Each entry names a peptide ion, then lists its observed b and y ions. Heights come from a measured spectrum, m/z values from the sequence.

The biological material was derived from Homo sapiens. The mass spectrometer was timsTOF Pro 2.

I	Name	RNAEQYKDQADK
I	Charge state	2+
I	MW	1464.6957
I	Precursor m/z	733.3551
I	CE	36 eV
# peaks
262.140 | 42 = y(2);
333.177 | 12 = y(3);
461.235 | 75 = y(4);
471.231 | 60 = b(4);
576.262 | 58 = y(5);
599.290 | 77 = b(5);
704.357 | 49 = y(6);
762.353 | 45 = b(6);
890.448 | 15 = b(7);
995.479 | 25 = y(8);
1005.475 | 100 = b(8);
1133.533 | 34 = b(9);
1204.571 | 58 = b(10)
//

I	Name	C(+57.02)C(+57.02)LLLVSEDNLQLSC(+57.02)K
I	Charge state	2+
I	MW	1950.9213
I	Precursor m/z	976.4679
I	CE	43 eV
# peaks
394.175 | 38 = y(3);
434.153 | 32 = b(3);
547.237 | 53 = b(4);
635.318 | 56 = y(5);
660.321 | 65 = b(5);
862.445 | 38 = y(7);
977.472 | 100 = y(8);
1193.547 | 29 = y(10);
1292.615 | 32 = y(11);
1405.699 | 58 = y(12)
//

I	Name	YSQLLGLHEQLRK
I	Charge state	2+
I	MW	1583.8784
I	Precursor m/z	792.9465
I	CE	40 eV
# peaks
379.161 | 22 = b(3);
416.298 | 31 = y(3);
492.245 | 32 = b(4);
544.357 | 29 = y(4);
605.329 | 20 = b(5);
662.351 | 100 = b(6);
673.399 | 10 = y(5);
810.458 | 53 = y(6);
923.542 | 32 = y(7);
980.564 | 61 = y(8);
1093.648 | 52 = y(9)
//